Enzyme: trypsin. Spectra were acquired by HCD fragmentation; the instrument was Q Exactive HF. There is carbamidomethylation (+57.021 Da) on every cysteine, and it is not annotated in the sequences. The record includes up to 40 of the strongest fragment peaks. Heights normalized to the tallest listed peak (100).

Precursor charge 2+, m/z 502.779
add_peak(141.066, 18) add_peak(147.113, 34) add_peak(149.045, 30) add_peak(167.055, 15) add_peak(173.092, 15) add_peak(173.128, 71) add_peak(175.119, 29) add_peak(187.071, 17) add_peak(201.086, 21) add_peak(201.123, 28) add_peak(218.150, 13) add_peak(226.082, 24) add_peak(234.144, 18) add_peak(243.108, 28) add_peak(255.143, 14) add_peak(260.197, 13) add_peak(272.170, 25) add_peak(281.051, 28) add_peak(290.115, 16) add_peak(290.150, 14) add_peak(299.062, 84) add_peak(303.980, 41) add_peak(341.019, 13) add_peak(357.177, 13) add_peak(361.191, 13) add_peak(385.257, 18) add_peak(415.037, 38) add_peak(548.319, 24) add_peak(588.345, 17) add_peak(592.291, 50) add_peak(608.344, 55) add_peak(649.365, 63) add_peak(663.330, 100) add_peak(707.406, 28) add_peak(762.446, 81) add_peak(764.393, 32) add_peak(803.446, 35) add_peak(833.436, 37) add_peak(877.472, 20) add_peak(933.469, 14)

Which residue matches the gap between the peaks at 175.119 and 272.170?
The two peaks differ by 97.051; this matches proline (P), residue mass 97.053.

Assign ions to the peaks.
175.119 is y1 +R | 272.170 is y2 +P | 385.257 is y3 +L | 548.319 is y4 +Y | 649.365 is y5 +T | 762.446 is y6 +L | 243.108 is b2 +NQ | 255.143 is y2-NH3 | 226.082 is b2-NH3

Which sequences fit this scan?
NQLTYLPR
Estimated confidence: 99%

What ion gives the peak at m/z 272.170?
The peak at m/z 272.170 is assigned to y2, which represents the last 2 residues (PR), charge 1+.

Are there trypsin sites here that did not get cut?
No site was missed.

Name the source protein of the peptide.
Leucine rich repeat and sterile alpha motif containing 1 (LRSAM1, A0AAA9TBE0), residues 114 to 121.

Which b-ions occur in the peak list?
b2.